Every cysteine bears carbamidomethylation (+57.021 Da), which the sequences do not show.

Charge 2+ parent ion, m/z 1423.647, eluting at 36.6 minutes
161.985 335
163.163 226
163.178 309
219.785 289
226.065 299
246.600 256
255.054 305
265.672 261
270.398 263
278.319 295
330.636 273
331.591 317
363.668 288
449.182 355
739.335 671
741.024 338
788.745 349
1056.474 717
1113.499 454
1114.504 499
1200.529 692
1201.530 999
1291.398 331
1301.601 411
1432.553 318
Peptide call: STEEDQPIISMSTQVSGPGYGNNSYGK (tentative, 60%); alternatively something unlisted (tentative, 40%)
Neutral mass: 2845.279 Da
Fragment matches: y12 13C 1201.530; y10 1056.474; y12 1200.529; y7 739.335; y11 13C 1114.504; y11 1113.499

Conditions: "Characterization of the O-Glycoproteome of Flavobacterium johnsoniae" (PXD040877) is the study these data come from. Species of origin: Flavobacterium johnsoniae UW101. Recorded for this sample: strain: UW101; extract: SDS-PAGE gel bands, trypsin digest. Protease for the digest: trypsin. Spectra were acquired on Orbitrap Fusion Lumos.